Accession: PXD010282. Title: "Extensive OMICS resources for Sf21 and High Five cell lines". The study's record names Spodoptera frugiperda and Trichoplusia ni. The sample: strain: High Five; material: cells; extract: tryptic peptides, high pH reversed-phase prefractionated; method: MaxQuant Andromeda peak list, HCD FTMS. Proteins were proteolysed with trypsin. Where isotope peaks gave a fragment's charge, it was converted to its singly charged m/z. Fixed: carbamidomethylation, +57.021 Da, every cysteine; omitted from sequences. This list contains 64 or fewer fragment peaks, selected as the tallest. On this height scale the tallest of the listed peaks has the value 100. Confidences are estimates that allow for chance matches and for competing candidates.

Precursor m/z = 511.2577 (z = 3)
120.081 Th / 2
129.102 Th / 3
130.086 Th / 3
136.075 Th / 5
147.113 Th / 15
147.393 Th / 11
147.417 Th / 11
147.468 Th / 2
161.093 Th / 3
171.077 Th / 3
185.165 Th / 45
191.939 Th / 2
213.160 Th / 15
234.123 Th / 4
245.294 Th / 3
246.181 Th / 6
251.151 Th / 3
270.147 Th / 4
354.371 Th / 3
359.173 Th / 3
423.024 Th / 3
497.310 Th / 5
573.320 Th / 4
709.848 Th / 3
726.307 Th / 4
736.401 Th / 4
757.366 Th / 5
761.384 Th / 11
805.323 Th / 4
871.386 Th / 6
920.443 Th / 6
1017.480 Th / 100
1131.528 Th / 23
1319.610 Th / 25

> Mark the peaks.
y1-H2O+ = 129.102, y1-NH3+ = 130.086, imm Y = 136.075, y1+ = 147.113, a2+ = 185.165, b2+ = 213.160, y2+ = 246.181, y12++ = 709.848, y6+ = 757.366, y7+ = 920.443, y8+ = 1017.480, y9+ = 1131.528, y11+ = 1319.610

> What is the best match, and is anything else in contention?
- IVSTNPYNHMEVK - very high

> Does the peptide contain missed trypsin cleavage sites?
It has none.